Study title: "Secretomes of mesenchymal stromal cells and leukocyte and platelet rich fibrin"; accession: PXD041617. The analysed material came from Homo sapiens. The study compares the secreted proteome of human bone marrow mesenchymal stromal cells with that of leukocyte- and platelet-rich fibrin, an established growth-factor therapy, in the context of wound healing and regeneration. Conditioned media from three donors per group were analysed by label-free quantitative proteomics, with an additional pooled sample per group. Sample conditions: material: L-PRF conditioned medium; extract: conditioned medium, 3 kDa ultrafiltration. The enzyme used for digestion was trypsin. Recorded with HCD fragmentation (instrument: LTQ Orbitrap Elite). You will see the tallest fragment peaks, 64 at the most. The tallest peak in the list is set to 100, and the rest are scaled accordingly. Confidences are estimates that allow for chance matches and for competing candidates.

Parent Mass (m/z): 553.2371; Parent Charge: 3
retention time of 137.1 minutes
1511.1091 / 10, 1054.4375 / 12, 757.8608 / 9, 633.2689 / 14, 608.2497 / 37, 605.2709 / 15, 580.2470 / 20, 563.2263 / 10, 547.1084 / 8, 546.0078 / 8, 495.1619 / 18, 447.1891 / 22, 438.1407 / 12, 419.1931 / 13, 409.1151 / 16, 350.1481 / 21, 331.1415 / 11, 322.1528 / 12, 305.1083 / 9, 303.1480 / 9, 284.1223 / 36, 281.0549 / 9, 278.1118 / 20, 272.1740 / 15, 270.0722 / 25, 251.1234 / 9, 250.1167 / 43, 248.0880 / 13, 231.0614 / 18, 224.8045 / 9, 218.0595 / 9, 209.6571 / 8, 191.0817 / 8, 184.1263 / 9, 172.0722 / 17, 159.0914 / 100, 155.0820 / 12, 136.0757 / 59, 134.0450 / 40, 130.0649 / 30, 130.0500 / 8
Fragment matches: 134.0450 [y1+], 136.0757 [Y immonium], 155.0820 [PG internal], 159.0914 [W immonium], 172.0722 [GN internal], 218.0595 [C(cam)G internal], 231.0614 [y2-NH3+], 248.0880 [y2+], 250.1167 [a2+], 278.1118 [b2+], 284.1223 [PGE internal], 305.1083 [y3+], 322.1528 [YW-CO internal], 331.1415 [C(cam)GL internal], 350.1481 [YW internal], 438.1407 [b3+], 447.1891 [PGEY internal], 495.1619 [b4+], 608.2497 [b5+], 633.2689 [PGEYW internal], 1054.4375 [b9+]
Putative IDs:
1. NYC(cam)GLPGEYWLGND (secure)
Mods: carbamidomethylation on C3; Formula: C74H100N18O24S; Monoisotopic mass: 1656.6879 Da; Bonds covered: 8 of 13; Protein match: Fibrinogen beta chain (FGB, P02675); Location: 314-327; Organism: Homo sapiens; Neutral mass: 1656.689 Da; Specificity: one end was not made by the enzyme; Order not shown by the fragments: N1-Y2, P6-Y9, W10-L11